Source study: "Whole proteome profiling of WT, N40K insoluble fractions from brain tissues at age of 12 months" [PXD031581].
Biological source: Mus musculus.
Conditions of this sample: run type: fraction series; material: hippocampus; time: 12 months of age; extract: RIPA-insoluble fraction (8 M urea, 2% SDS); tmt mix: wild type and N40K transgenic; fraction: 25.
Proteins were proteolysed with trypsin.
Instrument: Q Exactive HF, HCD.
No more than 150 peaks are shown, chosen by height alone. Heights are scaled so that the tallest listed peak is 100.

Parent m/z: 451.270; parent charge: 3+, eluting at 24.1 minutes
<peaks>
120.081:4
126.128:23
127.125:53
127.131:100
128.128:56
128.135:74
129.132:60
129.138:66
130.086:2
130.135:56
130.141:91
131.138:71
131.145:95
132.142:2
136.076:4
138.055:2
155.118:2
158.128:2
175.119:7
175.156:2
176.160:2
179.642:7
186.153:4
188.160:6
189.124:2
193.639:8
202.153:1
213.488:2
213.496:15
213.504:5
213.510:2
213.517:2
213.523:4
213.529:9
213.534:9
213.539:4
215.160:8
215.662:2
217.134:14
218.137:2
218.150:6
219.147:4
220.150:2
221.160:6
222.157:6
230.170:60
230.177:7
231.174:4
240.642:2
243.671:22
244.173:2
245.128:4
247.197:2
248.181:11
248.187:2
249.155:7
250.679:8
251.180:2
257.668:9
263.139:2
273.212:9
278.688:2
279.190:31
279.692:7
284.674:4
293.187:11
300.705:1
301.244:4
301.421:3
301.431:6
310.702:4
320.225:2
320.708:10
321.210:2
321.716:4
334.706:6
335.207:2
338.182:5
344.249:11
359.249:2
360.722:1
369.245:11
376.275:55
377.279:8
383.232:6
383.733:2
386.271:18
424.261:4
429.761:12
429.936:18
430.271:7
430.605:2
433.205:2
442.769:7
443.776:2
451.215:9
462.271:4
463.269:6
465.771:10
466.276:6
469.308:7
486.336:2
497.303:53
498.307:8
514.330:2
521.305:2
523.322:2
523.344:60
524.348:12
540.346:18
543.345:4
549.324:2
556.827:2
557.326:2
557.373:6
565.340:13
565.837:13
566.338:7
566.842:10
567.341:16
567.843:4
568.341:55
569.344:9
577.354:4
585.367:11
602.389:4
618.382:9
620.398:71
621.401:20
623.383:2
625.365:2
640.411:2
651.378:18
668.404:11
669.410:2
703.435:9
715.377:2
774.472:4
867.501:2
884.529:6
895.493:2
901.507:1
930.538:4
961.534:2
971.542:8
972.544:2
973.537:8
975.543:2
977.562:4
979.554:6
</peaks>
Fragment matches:
120.081: Imm-F
126.128: reporter
127.125: reporter
127.131: reporter
128.128: reporter
128.135: reporter
129.132: reporter
129.138: reporter
130.135: reporter
130.141: reporter
131.138: reporter
131.145: reporter
132.142: reporter M+1
193.639: b1²⁺
230.170: cleaved tag
231.174: cleaved tag M+1
249.155: b2-NH3²⁺
257.668: b2²⁺
284.674: b3-NH3²⁺
293.187: b3²⁺
310.702: y3²⁺
359.249: y1-NH3
376.275: y1
377.279: y1 M+1
386.271: b1
429.936: parent-CH4SO³⁺
430.271: parent-CH4SO³⁺ M+1
430.605: parent-CH4SO³⁺ M+2
486.336: a2
497.303: b2-NH3
498.307: b2-NH3 M+1
514.330: b2
523.344: y2
524.348: y2 M+1
557.373: a3
568.341: b3-NH3
569.344: b3-NH3 M+1
585.367: b3
602.389: y3-H2O
620.398: y3
621.401: y3 M+1
668.404: b4-CH4SO
669.410: b4-CH4SO M+1
703.435: y4-CH4SO
715.377: b4-NH3
774.472: y5-CH4SO
Peptide call: [TMT6plex]-RQAM[Oxidation]PFK[TMT6plex]
Certainty: 98%
Mods: a TMT 6/10/11-plex tag on the N-terminus, oxidation on M4 and a TMT 6/10/11-plex tag on K7 | Elemental formula: C55[13C]8H104N14[15N]2O14S | Matched intensity: 69% | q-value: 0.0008